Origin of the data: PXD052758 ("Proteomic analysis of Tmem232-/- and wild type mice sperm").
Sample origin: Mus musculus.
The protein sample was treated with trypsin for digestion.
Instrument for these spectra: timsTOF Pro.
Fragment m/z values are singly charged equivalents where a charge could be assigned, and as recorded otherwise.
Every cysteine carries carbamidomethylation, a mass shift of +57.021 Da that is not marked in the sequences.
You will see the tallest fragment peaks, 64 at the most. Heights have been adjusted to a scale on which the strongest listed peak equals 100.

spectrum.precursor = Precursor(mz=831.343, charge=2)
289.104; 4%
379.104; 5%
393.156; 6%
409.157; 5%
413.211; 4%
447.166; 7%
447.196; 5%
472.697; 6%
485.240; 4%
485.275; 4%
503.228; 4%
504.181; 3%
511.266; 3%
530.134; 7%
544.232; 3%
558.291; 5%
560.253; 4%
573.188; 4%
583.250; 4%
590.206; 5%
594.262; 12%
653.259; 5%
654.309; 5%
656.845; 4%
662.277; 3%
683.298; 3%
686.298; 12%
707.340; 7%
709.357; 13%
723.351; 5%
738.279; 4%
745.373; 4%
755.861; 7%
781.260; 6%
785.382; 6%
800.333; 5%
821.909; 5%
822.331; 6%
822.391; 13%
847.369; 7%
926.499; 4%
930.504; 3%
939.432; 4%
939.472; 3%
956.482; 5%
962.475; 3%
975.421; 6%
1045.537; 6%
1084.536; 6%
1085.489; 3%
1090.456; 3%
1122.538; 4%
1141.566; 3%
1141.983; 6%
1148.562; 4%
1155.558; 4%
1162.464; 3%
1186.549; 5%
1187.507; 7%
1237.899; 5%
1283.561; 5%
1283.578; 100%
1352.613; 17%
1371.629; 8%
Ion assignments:
558.291: y4
847.369: y6 +EC
975.421: y7 +Q
1283.578: y10 +PPN
379.104: b3 +MCS
1352.613: y11-H2O
822.331: p-H2O^2
Putative peptide: MCSPPNQECYTFK (0.90)
Elemental formula: C70H104N18O23S3
Calculated monoisotopic mass: 1660.6684 Da
Backbone bonds with an ion: 4 of 12
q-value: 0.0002
Protein match: Anthrax toxin receptor-like (Antxrl, Q8BVM2)
Protein positions: 582-594
Species: Mus musculus
Residues the ladder does not order: M1-S3, P4-N6, E8-C9, Y10-K13